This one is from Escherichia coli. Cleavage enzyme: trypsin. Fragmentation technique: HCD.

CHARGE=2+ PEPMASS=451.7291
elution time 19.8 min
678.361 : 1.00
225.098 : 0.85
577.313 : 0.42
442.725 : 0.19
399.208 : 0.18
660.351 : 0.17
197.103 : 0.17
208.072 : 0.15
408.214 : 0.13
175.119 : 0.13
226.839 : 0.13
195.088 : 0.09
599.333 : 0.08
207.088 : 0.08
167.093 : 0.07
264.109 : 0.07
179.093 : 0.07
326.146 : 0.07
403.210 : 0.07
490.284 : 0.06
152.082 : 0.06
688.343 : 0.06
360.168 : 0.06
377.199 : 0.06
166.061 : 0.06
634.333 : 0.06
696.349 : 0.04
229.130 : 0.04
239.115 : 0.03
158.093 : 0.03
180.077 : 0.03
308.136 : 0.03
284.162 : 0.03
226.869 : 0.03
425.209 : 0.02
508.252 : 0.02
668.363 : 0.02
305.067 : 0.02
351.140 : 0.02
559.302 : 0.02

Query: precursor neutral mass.
901.444 Da, which is the difference m/z − 1.00728 multiplied by 2.

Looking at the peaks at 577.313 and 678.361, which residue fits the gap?
Delta = 101.048; match: threonine (T) (residue mass 101.048).

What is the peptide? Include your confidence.
SHTSIMAR [0.99]

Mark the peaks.
- 678.36: y6
- 225.10: b2
- 577.31: y5
- 442.73: p-H2O^2
- 399.21: y7-H2O^2
- 660.35: y6-H2O
- 197.10: a2
- 408.21: y7^2
- 175.12: y1
- 207.09: b2-H2O
- 326.15: b3
- 490.28: y4
- 360.17: y3-NH3
- 377.20: y3
- 229.13: y2-NH3
- 239.12: int HT
- 158.09: y1-NH3
- 308.14: b3-H2O
- 508.25: b5-H2O
- 559.30: y5-H2O

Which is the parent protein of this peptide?
Phosphoenolpyruvate-protein phosphotransferase (ptsI, P08839), residues 188 to 195.